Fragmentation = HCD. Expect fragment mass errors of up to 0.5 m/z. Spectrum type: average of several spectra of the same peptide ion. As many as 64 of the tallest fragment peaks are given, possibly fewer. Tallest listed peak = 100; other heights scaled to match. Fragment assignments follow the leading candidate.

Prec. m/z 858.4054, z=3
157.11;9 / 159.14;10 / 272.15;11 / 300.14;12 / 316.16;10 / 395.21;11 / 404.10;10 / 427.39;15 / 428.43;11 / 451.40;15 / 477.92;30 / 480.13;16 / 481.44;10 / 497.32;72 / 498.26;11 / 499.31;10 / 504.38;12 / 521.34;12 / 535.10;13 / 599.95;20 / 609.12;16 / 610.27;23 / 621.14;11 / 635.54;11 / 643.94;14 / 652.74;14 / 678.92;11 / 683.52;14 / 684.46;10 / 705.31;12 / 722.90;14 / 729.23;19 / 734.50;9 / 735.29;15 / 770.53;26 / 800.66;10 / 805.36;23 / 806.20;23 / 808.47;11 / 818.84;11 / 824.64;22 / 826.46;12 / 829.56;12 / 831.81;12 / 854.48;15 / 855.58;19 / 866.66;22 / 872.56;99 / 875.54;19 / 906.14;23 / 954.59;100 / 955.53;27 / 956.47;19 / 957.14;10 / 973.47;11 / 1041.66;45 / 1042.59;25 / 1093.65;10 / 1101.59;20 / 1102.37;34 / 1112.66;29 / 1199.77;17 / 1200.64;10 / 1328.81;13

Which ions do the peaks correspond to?
y4: 497.32
y5 +W: 683.52
y6 +S: 770.53
y8 +PS: 954.59
y8^2: 477.92
y9 +S: 1041.66
y10 +A: 1112.66
y11 +S: 1199.77
y12 +E: 1328.81
y17^2: 906.14
y21^2: 1102.37
b14-H2O^2: 678.92
y9^2 or b11-H2O^2: 521.34
y4 iso1: 498.26
y8 iso1: 955.53
y9 iso1: 1042.59
y11 iso1: 1200.64

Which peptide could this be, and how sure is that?
ASPDPGHTPAQGEESASPSSWPPRK 0.99

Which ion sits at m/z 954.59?
m/z 954.59 = y8; the last 8 residues (PSSWPPRK), charge 1+.

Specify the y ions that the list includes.
y4, y5, y6, y8, y9, y10, y11, y12, y17 and y21.

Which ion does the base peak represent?
The signal at m/z 954.59 is annotated y8: the last 8 residues (PSSWPPRK), charge 1+.